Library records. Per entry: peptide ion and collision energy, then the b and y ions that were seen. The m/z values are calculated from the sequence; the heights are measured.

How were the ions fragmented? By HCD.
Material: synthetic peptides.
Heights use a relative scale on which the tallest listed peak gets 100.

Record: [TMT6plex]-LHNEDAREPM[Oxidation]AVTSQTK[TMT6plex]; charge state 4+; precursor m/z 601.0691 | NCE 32
<p m="239.17" h="6"/> [y2 2+]
<p m="240.66" h="3"/> [b2 2+]
<p m="297.68" h="10"/> [b3 2+]
<p m="303.19" h="6"/> [y3 2+]
<p m="343.25" h="6"/> [b1]
<p m="346.71" h="3"/> [y4 2+]
<p m="362.20" h="14"/> [b4 2+]
<p m="376.28" h="53"/> [y1]
<p m="397.23" h="3"/> [y5 2+]
<p m="398.87" h="3"/> [b8 3+]
<p m="419.72" h="8"/> [b5 2+]
<p m="431.22" h="8"/> [b9 3+]
<p m="455.24" h="1"/> [b6 2+]
<p m="477.32" h="100"/> [y2]
<p m="480.24" h="84"/> [b10 3+]
<p m="480.31" h="11"/> [b2]
<p m="503.92" h="84"/> [b11 3+]
<p m="533.29" h="3"/> [b7 2+]
<p m="536.94" h="9"/> [b12 3+]
<p m="570.62" h="22"/> [b13 3+]
<p m="597.81" h="9"/> [b8 2+]
<p m="599.63" h="2"/> [b14 3+]
<p m="605.38" h="34"/> [y3]
<p m="646.33" h="2"/> [b9 2+]
<p m="676.00" h="1"/> [b16 3+]
<p m="692.41" h="40"/> [y4]
<p m="719.85" h="37"/> [b10 2+]
<p m="755.37" h="95"/> [b11 2+]
<p m="782.42" h="2"/> [y12 2+]
<p m="793.46" h="45"/> [y5]
<p m="804.90" h="46"/> [b12 2+]
<p m="838.43" h="13"/> [b5]
<p m="839.94" h="2"/> [y13 2+]
<p m="855.43" h="16"/> [b13 2+]
<p m="892.53" h="1"/> [y6]
<p m="898.94" h="6"/> [b14 2+]
<p m="962.97" h="3"/> [b15 2+]

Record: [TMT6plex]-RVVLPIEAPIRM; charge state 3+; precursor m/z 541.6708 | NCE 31
<p m="150.06" h="4"/> [y1]
<p m="193.64" h="4"/> [b1 2+]
<p m="243.17" h="4"/> [b2 2+]
<p m="258.65" h="12"/> [y4 2+]
<p m="292.71" h="14"/> [b3 2+]
<p m="349.25" h="42"/> [b4 2+]
<p m="397.78" h="64"/> [b5 2+]
<p m="454.32" h="52"/> [b6 2+]
<p m="463.76" h="28"/> [y8 2+]
<p m="516.30" h="43"/> [y4]
<p m="518.84" h="100"/> [b7 2+]
<p m="520.30" h="3"/> [y9 2+]
<p m="554.36" h="65"/> [b8 2+]
<p m="584.41" h="5"/> [b3]
<p m="587.33" h="51"/> [y5]
<p m="602.88" h="8"/> [b9 2+]
<p m="659.43" h="12"/> [b10 2+]
<p m="697.49" h="23"/> [b4]
<p m="716.38" h="70"/> [y6]
<p m="829.46" h="14"/> [y7]
<p m="907.63" h="3"/> [b6]
<p m="926.51" h="29"/> [y8]
<p m="1036.67" h="2"/> [b7]
<p m="1107.71" h="2"/> [b8]

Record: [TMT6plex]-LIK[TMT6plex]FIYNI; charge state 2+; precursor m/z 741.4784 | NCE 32
<p m="246.14" h="7"/> [y2]
<p m="343.25" h="25"/> [b1]
<p m="409.21" h="4"/> [y3]
<p m="456.34" h="14"/> [b2]
<p m="480.84" h="49"/> [b4 2+]
<p m="537.38" h="100"/> [b5 2+]
<p m="618.91" h="84"/> [b6 2+]
<p m="675.93" h="88"/> [b7 2+]
<p m="813.60" h="6"/> [b3]
<p m="960.66" h="7"/> [b4]
<p m="1026.62" h="12"/> [y6]
<p m="1073.75" h="9"/> [b5]
<p m="1139.70" h="12"/> [y7]
<p m="1236.81" h="7"/> [b6]

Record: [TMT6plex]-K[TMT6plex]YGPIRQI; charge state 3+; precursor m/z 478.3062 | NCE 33
<p m="132.10" h="9"/> [y1]
<p m="260.16" h="9"/> [y2]
<p m="294.22" h="52"/> [b1 2+]
<p m="375.75" h="33"/> [b2 2+]
<p m="404.26" h="97"/> [b3 2+]
<p m="452.79" h="12"/> [b4 2+]
<p m="509.33" h="100"/> [b5 2+]
<p m="587.38" h="24"/> [b6 2+]
<p m="626.40" h="24"/> [y5]
<p m="683.42" h="27"/> [y6]
<p m="846.48" h="30"/> [y7]

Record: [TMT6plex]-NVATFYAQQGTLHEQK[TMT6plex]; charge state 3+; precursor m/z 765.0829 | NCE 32
<p m="317.19" h="1"/> [y3 2+]
<p m="344.21" h="22"/> [b1]
<p m="376.28" h="48"/> [y1]
<p m="385.72" h="76"/> [y4 2+]
<p m="442.26" h="14"/> [y5 2+]
<p m="443.28" h="23"/> [b2]
<p m="492.79" h="9"/> [y6 2+]
<p m="504.33" h="70"/> [y2]
<p m="514.32" h="26"/> [b3]
<p m="521.30" h="21"/> [y7 2+]
<p m="585.33" h="6"/> [y8 2+]
<p m="615.37" h="52"/> [b4]
<p m="633.38" h="100"/> [y3]
<p m="649.36" h="4"/> [y9 2+]
<p m="684.88" h="9"/> [y10 2+]
<p m="762.43" h="87"/> [b5]
<p m="766.41" h="18"/> [y11 2+]
<p m="770.44" h="99"/> [y4]
<p m="830.94" h="18"/> [b13 2+]
<p m="839.94" h="6"/> [y12 2+]
<p m="883.52" h="27"/> [y5]
<p m="890.46" h="6"/> [y13 2+]
<p m="895.46" h="16"/> [b14 2+]
<p m="925.50" h="64"/> [b6]
<p m="925.98" h="7"/> [y14 2+]
<p m="959.49" h="7"/> [b15 2+]
<p m="975.52" h="5"/> [y15 2+]
<p m="984.57" h="13"/> [y6]
<p m="996.54" h="56"/> [b7]
<p m="1041.59" h="43"/> [y7]
<p m="1124.59" h="31"/> [b8]
<p m="1169.65" h="11"/> [y8]
<p m="1252.65" h="8"/> [b9]
<p m="1297.71" h="4"/> [y9]
<p m="1309.67" h="6"/> [b10]
<p m="1368.74" h="8"/> [y10]
<p m="1410.72" h="11"/> [b11]
<p m="1523.81" h="7"/> [b12]
<p m="1531.81" h="3"/> [y11]

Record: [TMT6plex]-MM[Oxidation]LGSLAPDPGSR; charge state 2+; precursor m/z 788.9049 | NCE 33
<p m="175.12" h="2"/> [y1]
<p m="361.21" h="4"/> [b1]
<p m="416.23" h="100"/> [y4]
<p m="508.25" h="2"/> [b2]
<p m="621.33" h="1"/> [b3]
<p m="765.38" h="1"/> [b5]
<p m="878.47" h="2"/> [b6]
<p m="949.50" h="3"/> [b7]
<p m="1161.58" h="9"/> [b9]

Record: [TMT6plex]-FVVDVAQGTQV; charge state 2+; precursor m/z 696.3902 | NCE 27
<p m="246.14" h="39"/> [y2]
<p m="347.19" h="10"/> [y3]
<p m="404.21" h="8"/> [y4]
<p m="476.31" h="4"/> [b2]
<p m="532.27" h="17"/> [y5]
<p m="575.38" h="13"/> [b3]
<p m="603.31" h="5"/> [y6]
<p m="690.40" h="34"/> [b4]
<p m="789.47" h="73"/> [b5]
<p m="860.51" h="100"/> [b6]
<p m="988.57" h="62"/> [b7]
<p m="1045.59" h="22"/> [b8]
<p m="1146.64" h="35"/> [b9]

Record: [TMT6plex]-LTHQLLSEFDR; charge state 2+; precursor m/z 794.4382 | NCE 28
<p m="175.12" h="100"/> [y1]
<p m="343.25" h="53"/> [b1]
<p m="411.76" h="10"/> [b5 2+]
<p m="437.21" h="31"/> [y3]
<p m="444.30" h="32"/> [b2]
<p m="576.33" h="8"/> [b8 2+]
<p m="581.36" h="20"/> [b3]
<p m="623.31" h="8"/> [y10 2+]
<p m="653.29" h="16"/> [y5]
<p m="707.38" h="16"/> [b10 2+]
<p m="709.42" h="25"/> [b4]
<p m="766.37" h="15"/> [y6]
<p m="822.50" h="19"/> [b5]
<p m="879.46" h="19"/> [y7]
<p m="935.59" h="15"/> [b6]
<p m="1007.52" h="19"/> [y8]
<p m="1144.57" h="30"/> [y9]
<p m="1151.66" h="15"/> [b8]
<p m="1245.62" h="49"/> [y10]
<p m="1413.76" h="66"/> [b10]

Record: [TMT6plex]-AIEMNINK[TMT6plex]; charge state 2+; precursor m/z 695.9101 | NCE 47
<p m="301.21" h="100"/> [b1]
<p m="376.28" h="21"/> [y1]
<p m="414.29" h="35"/> [b2]
<p m="490.32" h="21"/> [y2]
<p m="543.33" h="55"/> [b3]
<p m="603.40" h="5"/> [y3]
<p m="674.37" h="16"/> [b4]
<p m="717.45" h="4"/> [y4]
<p m="788.42" h="19"/> [b5]
<p m="848.49" h="2"/> [y5]
<p m="901.50" h="2"/> [b6]
<p m="977.53" h="1"/> [y6]

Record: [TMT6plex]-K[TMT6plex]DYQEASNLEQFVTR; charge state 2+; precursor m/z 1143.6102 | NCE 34
<p m="175.12" h="43"/> [y1]
<p m="276.17" h="11"/> [y2]
<p m="375.24" h="7"/> [y3]
<p m="522.30" h="11"/> [y4]
<p m="587.43" h="37"/> [b1]
<p m="640.85" h="12"/> [b7 2+]
<p m="650.36" h="54"/> [y5]
<p m="697.87" h="41"/> [b8 2+]
<p m="702.46" h="100"/> [b2]
<p m="754.41" h="25"/> [b9 2+]
<p m="779.40" h="9"/> [y6]
<p m="818.93" h="41"/> [b10 2+]
<p m="865.52" h="13"/> [b3]
<p m="882.96" h="34"/> [b11 2+]
<p m="892.49" h="10"/> [y7]
<p m="956.50" h="12"/> [b12 2+]
<p m="993.58" h="22"/> [b4]
<p m="1006.03" h="5"/> [b13 2+]
<p m="1006.53" h="14"/> [y8]
<p m="1056.55" h="9"/> [b14 2+]
<p m="1093.56" h="15"/> [y9]
<p m="1122.62" h="37"/> [b5]
<p m="1164.60" h="40"/> [y10]
<p m="1193.66" h="13"/> [b6]
<p m="1280.69" h="8"/> [b7]
<p m="1293.64" h="15"/> [y11]
<p m="1394.73" h="17"/> [b8]
<p m="1421.70" h="11"/> [y12]
<p m="1507.82" h="5"/> [b9]
<p m="1584.77" h="56"/> [y13]
<p m="1636.86" h="13"/> [b10]
<p m="1699.79" h="18"/> [y14]
<p m="1764.92" h="5"/> [b11]